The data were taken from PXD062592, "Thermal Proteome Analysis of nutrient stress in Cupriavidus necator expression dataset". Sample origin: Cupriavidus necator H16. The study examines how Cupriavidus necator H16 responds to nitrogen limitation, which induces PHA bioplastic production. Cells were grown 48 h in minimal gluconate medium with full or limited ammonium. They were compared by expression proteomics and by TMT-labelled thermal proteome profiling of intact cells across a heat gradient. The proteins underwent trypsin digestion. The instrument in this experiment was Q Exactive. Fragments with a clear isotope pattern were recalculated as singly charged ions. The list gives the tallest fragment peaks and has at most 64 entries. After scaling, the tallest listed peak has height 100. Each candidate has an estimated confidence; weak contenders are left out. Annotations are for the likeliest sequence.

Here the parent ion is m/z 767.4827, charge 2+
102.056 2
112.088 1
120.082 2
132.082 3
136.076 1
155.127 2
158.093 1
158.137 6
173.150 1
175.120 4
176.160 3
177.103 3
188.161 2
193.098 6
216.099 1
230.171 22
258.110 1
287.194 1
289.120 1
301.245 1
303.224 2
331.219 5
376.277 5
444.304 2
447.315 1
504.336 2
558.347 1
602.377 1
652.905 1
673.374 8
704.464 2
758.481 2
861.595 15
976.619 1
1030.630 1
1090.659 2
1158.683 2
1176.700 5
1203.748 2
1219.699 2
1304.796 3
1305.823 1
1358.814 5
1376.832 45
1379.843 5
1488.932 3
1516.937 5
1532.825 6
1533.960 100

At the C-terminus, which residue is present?
It is lysine (K).

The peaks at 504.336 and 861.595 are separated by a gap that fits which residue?
Gap: 357.259 | Match: lysine (K) with a TMT 6/10/11-plex tag | Residue mass: 357.258

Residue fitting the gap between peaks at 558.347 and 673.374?
Between the peaks lies a gap of 115.027, matching aspartate (D), for which the residue mass is 115.027.

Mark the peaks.
376.277 = y1 +K[TMT6plex]; 504.336 = y2 +Q; 861.595 = y3 +K[TMT6plex]; 976.619 = y4 +D; 1090.659 = y5 +N; 1203.748 = y6 +L; 602.377 = y6++; 331.219 = b1 +[TMT6plex]-T; 444.304 = b2 +L; 558.347 = b3 +N; 673.374 = b4 +D; 1030.630 = b5 +K[TMT6plex]; 1158.683 = b6 +Q; 303.224 = a1; 758.481 = p-H2O++; 1533.960 = p; 230.171 = tag ion

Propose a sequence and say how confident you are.
  [TMT6plex]-TLNDK[TMT6plex]QK[TMT6plex] (99%)

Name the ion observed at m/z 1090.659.
m/z 1090.659 is labelled y5, which refers to the last 5 residues (NDKQK), charge 1+.

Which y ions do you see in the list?
y1, y2, y3, y4, y5 and y6.

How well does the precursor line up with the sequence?
+0.9 ppm, based on a calculated m/z of 767.4820.